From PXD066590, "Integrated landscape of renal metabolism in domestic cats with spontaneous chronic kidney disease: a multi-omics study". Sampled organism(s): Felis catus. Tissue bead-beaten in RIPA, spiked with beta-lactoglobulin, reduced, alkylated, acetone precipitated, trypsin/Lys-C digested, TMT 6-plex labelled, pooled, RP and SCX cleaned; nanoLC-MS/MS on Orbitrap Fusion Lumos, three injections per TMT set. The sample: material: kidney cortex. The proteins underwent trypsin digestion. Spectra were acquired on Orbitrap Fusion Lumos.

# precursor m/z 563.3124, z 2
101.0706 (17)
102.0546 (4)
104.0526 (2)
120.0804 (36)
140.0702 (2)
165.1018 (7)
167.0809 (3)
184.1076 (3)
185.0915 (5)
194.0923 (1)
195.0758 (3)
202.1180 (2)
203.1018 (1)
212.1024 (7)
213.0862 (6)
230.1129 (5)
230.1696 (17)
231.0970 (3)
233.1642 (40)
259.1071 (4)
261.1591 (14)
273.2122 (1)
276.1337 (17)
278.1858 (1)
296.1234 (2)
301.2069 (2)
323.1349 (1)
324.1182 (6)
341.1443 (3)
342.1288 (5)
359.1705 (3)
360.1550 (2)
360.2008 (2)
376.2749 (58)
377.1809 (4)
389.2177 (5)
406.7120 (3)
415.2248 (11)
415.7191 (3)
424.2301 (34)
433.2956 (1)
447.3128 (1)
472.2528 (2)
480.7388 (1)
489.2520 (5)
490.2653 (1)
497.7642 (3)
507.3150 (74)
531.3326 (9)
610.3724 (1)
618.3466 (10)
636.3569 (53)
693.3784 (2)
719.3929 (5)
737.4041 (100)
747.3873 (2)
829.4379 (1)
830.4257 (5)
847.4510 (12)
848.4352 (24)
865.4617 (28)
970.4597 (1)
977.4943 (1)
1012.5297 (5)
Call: IFQTEMK[TMT6plex]
Estimated confidence: 99%
Mods: a TMT 6/10/11-plex tag on K7 | Formula: C48[13C]4H85N10[15N]O14S | Calculated mass: 1124.6103 Da | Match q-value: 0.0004 | Protein's organism: Felis catus | Measured neutral mass: 1124.610 Da | Residues the ladder does not order: none
Labelled peaks:
y1	376.2749
y2	507.3150
y3	636.3569
y4	737.4041
y5	865.4617
y6	1012.5297
b2	261.1591
b3	389.2177
b4	490.2653
y3-H2O	618.3466
y4-H2O	719.3929
y4-H2O²⁺	360.2008
y5-H2O	847.4510
y5-NH3	848.4352
y5-H2O²⁺	424.2301
y6-H2O²⁺	497.7642
b4-H2O	472.2528
a2	233.1642
int. QT-CO	202.1180
int. TE-CO	203.1018
int. QT-H2O	212.1024
int. TE-H2O	213.0862
int. QT	230.1129
int. TE	231.0970
int. FQ	276.1337
int. FQT-H2O	359.1705
int. FQT	377.1809
imm Q	101.0706
imm E	102.0546
imm M	104.0526
imm F	120.0804
intact tag	230.1696